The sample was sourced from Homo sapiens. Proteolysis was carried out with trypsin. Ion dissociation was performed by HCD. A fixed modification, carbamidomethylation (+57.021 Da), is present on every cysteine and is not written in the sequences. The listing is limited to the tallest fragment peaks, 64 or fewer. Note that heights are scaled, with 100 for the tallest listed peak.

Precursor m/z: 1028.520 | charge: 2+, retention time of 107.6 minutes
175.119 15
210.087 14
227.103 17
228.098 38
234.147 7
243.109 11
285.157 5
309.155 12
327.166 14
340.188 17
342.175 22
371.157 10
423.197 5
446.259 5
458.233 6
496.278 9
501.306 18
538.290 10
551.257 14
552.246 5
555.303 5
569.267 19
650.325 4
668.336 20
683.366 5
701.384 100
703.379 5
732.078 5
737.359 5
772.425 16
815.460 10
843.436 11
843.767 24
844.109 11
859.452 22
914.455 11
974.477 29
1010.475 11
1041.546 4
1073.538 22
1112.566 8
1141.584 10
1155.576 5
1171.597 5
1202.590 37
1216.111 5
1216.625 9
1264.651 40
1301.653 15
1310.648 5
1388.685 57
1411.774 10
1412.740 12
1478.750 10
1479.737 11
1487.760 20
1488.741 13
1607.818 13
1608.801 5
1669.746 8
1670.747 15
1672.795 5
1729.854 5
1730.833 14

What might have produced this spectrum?
(ac)-GQVGGQVSVEVDSAPGTDLAK (0.99)

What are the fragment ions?
210.087 b2-H2O, 228.098 b2, 243.109 int. GGQ, 285.157 int. QVG, 309.155 b3-H2O, 327.166 b3, 342.175 int. QVGG, 371.157 int. DSAP, 423.197 b5-H2O, 446.259 y4, 551.257 b6-H2O, 552.246 b6-NH3, 569.267 b6, 650.325 b7-H2O, 668.336 b7, 683.366 y7-H2O, 701.384 y7, 737.359 b8-H2O, 772.425 y8, 859.452 y9, 974.477 y10, 1073.538 y11, 1202.590 y12, 1301.653 y13, 1388.685 y14, 1487.760 y15, 1729.854 y18

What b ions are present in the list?
b2, b3, b6 and b7.

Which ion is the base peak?
m/z 701.384 represents y7, namely the last 7 residues (PGTDLAK), charge 1+.

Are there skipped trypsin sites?
Missed cleavages: none.